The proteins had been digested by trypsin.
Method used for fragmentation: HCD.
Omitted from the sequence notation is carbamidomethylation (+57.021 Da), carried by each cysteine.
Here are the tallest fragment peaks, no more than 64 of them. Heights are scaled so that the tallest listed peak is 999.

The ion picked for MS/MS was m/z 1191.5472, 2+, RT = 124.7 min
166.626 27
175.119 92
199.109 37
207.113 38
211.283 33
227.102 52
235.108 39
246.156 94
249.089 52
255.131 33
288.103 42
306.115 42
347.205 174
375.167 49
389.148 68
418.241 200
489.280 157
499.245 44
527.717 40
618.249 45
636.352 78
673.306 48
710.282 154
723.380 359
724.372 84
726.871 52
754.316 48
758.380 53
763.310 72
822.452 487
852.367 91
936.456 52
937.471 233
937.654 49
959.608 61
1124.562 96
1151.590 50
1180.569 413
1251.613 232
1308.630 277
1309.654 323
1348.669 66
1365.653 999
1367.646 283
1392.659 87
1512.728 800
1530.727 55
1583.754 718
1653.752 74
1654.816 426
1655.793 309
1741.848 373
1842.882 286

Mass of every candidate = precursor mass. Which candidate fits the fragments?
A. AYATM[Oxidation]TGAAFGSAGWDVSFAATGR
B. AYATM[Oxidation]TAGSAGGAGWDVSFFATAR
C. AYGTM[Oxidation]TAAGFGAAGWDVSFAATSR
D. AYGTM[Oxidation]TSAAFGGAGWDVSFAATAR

Option D. Match counts for b and y ions: 2 for A, 6 for B, 4 for C and 19 for D.

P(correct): 99%
Marked peaks: y1 = 175.12, a2 = 207.11, b2 = 235.11, y2 = 246.16, int TM[Oxidation] = 249.09, y3 = 347.21, b4-H2O = 375.17, y4 = 418.24, y5 = 489.28, y6 = 636.35, b7-H2O = 710.28, y7 = 723.38, y8 = 822.45, b9-H2O = 852.37, y9 = 937.47, y11 = 1180.57, y12 = 1251.61, y13 = 1308.63, y14 = 1365.65, y15 = 1512.73, y16 = 1583.75, y17 = 1654.82, y18 = 1741.85, y19 = 1842.88